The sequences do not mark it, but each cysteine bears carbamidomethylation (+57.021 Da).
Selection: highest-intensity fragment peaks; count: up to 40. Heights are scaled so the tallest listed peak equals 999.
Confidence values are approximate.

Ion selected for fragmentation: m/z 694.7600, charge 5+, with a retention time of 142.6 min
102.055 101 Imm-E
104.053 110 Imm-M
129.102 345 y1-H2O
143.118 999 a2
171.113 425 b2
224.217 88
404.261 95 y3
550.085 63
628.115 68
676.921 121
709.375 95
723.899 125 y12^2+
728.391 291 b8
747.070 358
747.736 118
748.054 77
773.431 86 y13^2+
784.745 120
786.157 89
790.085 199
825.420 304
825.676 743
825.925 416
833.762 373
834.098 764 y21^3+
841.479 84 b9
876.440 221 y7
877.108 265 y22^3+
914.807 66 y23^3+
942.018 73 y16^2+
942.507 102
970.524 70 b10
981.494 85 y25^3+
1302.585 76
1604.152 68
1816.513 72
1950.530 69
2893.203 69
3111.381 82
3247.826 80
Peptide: GLASKAAELEMELN[Deamidated]EHSLVIDTLKEVDETRK (prob. 0.85); alternatively GLASKAAELEMELNEHSLVIDTLKEVDETRK via the M+1 peak (prob. 0.05)
PTMs: deamidation on N14
Elemental formula: C148H249N39O54S
Intensity explained: 52%
Bonds covered: 10 of 30
Protein: Prefoldin subunit 2 (PFDN2, Q9UHV9)
Position in protein: 39-69
Measured neutral mass: 3468.764 Da

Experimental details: The sample was taken from Homo sapiens. Proteolysis: trypsin. Fragmentation was done with HCD.